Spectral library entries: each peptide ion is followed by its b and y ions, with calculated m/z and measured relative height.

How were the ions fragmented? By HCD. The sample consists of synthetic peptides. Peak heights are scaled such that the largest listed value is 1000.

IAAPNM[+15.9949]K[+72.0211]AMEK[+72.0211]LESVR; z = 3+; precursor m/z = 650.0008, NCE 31
175.119: 704 y1
185.128: 647 b2
256.166: 166 b3
274.187: 202 y2
353.218: 5 b4
361.219: 273 y3
402.235: 103 y6^2
407.710: 164 b7^2
490.262: 566 y4
567.795: 28 y9^2
603.346: 656 y5
614.297: 55 b6
673.328: 25 b11^2
729.870: 48 b12^2
794.391: 7 b13^2
798.392: 17 y12^2
803.462: 1000 y6
814.413: 192 b7
837.907: 200 b14^2
846.918: 29 y13^2
885.450: 74 b8
887.442: 105 b15^2
932.505: 385 y7
1016.490: 46 b9
1063.545: 378 y8
1134.582: 280 y9
1145.533: 66 b10
1334.698: 26 y10
1345.649: 5 b11
1481.734: 19 y11

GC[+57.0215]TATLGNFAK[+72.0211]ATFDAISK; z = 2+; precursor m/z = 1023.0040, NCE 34
147.113: 183 y1
234.145: 661 y2
319.107: 65 b3
347.229: 244 y3
390.144: 49 b4
418.266: 463 y4
533.293: 289 y5
680.361: 374 y6
781.409: 628 y7
852.446: 854 y8
914.478: 90 y17^2
1052.562: 549 y9
1123.599: 629 y10
1270.668: 360 y11
1384.711: 215 y12
1441.732: 1000 y13
1554.816: 302 y14
1655.864: 204 y15
1726.901: 80 y16

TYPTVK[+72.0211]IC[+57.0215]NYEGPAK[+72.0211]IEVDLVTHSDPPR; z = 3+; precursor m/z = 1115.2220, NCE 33
175.119: 338 y1
265.118: 41 b2
272.172: 55 y2
369.224: 1000 y3
463.219: 79 b4
571.283: 36 y5
708.342: 53 y6
809.390: 92 y7
839.444: 36 y14^2
908.458: 47 y8
1021.543: 94 y9
1055.014: 64 b17^2
1104.548: 56 b18^2
1136.569: 64 y10
1162.062: 43 b19^2
1364.680: 134 y12
1477.765: 95 y13
1540.274: 130 y26^2

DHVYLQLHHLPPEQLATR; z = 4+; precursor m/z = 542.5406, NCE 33
175.119: 410 y1
230.648: 43 y4^2
253.093: 620 b2
276.167: 202 y2
347.204: 896 y3
352.162: 401 b3
407.725: 30 y7^2
419.556: 21 b10^3
451.907: 106 b11^3
456.251: 155 y8^2
460.288: 983 y4
503.759: 101 b8^2
515.225: 153 b4
527.272: 53 b13^3
572.288: 878 b9^2
588.346: 577 y5
628.309: 112 b5
628.830: 1000 b10^2
677.357: 136 b11^2
717.389: 162 y6
725.883: 15 b12^2
756.367: 135 b6
770.423: 59 y13^2
790.404: 84 b13^2
814.442: 194 y7
854.434: 40 b14^2
869.452: 121 b7
911.495: 40 y8
946.494: 23 b16^2
1006.510: 275 b8
1143.569: 166 b9
1256.653: 269 b10

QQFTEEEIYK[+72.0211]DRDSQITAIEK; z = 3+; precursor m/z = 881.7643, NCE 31
147.113: 975 y1
257.124: 470 b2
276.155: 750 y2
389.239: 288 y3
404.193: 180 b3
460.277: 485 y4
505.241: 43 b4
561.324: 309 y5
580.817: 98 y10^2
634.283: 12 b5
638.331: 229 y11^2
674.408: 133 y6
738.389: 299 y12^2
742.333: 156 b11^2
802.467: 16 y7
819.920: 395 y13^2
820.384: 201 b12^2
889.499: 178 y8
940.984: 343 y15^2
1005.505: 793 y16^2
1070.026: 439 y17^2
1120.550: 1000 y18^2
1184.569: 107 b19^2
1194.084: 386 y19^2
1483.659: 27 b11

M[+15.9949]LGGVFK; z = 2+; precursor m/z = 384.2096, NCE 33
147.113: 848 y1
254.150: 57 y5^2
261.127: 92 b2
294.181: 1000 y2
318.148: 23 b3
375.170: 47 b4
393.250: 44 y3
450.271: 86 y4
507.293: 615 y5
620.377: 144 y6

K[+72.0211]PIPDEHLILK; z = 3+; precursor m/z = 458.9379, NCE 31
147.113: 728 y1
187.144: 280 y3^2
260.197: 381 y2
298.176: 247 b2
312.216: 203 y5^2
373.281: 107 y3
376.695: 103 b6^2
376.737: 298 y6^2
411.260: 1000 b3
445.224: 717 b7^2
482.777: 847 y8^2
486.365: 209 y4
501.766: 226 b8^2
539.319: 108 y9^2
587.845: 27 y10^2
623.340: 198 b5
623.424: 91 y5
752.383: 158 b6
752.466: 24 y6
867.493: 17 y7
889.441: 27 b7
964.546: 685 y8

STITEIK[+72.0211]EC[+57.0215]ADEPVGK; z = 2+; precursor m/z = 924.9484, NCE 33
147.113: 124 y1
189.087: 147 b2
204.134: 401 y2
302.171: 56 b3
303.203: 69 y3
400.255: 1000 y4
403.219: 74 b4
529.298: 278 y5
532.261: 112 b5
644.325: 136 y6
715.362: 135 y7

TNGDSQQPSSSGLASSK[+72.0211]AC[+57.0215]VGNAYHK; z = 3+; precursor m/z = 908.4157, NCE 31
147.113: 184 y1
216.098: 555 b2
273.119: 151 b3
284.172: 331 y2
345.172: 103 y6^2
388.146: 346 b4
394.706: 59 y7^2
447.235: 167 y3
475.178: 47 b5
518.272: 141 y4
603.237: 134 b6
632.315: 132 y5
653.814: 15 y11^2
689.337: 1000 y6
731.295: 675 b7
732.849: 28 y13^2
788.405: 309 y7
817.901: 217 y15^2
828.348: 24 b8
852.887: 8 b17^2
915.380: 19 b9
948.436: 234 y8
996.976: 30 y19^2
1002.412: 92 b10
1061.005: 17 y20^2
1139.006: 10 b23^2
1146.466: 47 b12
1259.550: 13 b13
1330.587: 36 b14
1634.796: 68 y15
1721.828: 7 y16
1895.892: 10 y18

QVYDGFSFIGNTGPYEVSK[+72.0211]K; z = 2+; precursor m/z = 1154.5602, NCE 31
147.113: 185 y1
228.134: 641 b2
347.229: 350 y2
391.198: 134 b3
434.261: 708 y3
506.225: 36 b4
533.329: 330 y4
563.246: 45 b5
662.372: 166 y5
710.314: 140 b6
797.346: 79 b7
825.435: 69 y6
922.488: 240 y7
944.415: 60 b8
959.465: 59 y17^2
979.509: 566 y8
1057.499: 61 b9
1080.557: 306 y9
1090.531: 77 y19^2
1194.600: 192 y10
1228.563: 24 b11
1251.622: 1000 y11
1329.611: 26 b12
1364.706: 342 y12
1386.632: 7 b13
1511.774: 245 y13
1598.806: 310 y14
1802.896: 54 y16
1917.923: 7 y17